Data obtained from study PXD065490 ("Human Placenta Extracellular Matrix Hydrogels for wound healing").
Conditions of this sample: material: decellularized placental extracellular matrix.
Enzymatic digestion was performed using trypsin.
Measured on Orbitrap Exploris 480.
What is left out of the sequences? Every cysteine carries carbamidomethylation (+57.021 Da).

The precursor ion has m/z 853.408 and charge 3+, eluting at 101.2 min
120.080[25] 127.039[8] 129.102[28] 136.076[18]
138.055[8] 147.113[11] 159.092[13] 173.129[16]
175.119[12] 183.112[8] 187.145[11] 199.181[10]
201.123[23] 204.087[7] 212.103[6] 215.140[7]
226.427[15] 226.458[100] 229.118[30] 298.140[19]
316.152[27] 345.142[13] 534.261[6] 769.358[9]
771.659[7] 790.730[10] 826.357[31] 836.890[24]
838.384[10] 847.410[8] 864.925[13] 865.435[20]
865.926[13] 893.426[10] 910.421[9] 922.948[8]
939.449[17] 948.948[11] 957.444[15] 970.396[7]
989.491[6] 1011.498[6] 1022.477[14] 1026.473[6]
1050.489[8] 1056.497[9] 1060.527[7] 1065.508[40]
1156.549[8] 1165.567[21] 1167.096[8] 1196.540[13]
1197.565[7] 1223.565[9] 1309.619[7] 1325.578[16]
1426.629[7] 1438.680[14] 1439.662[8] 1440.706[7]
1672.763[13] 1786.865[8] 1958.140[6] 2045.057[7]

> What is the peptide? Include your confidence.
1. IDSLSEQISFLEEQLGSCSCKK | 99%

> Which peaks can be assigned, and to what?
147.113 y1
826.357 y7
939.449 y8
534.261 y9++
1196.540 y10
1325.578 y11
1438.680 y12
1672.763 y14
836.890 y14++
893.426 y15++
957.444 y16++
1065.508 y18++
1165.567 y20++
229.118 b2
316.152 b3
129.102 y1-H2O
1050.489 y9-NH3
948.948 y16-NH3++
1056.497 y18-H2O++
1156.549 y20-H2O++
298.140 b3-H2O
1197.565 b21-H2O++
201.123 a2
847.410 prec-H2O+++
345.142 int(SEQ)
120.080 immonium F

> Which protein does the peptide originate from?
Epidermal growth factor-like protein 7 (EGFL7, Q9UHF1), residues 250 to 271.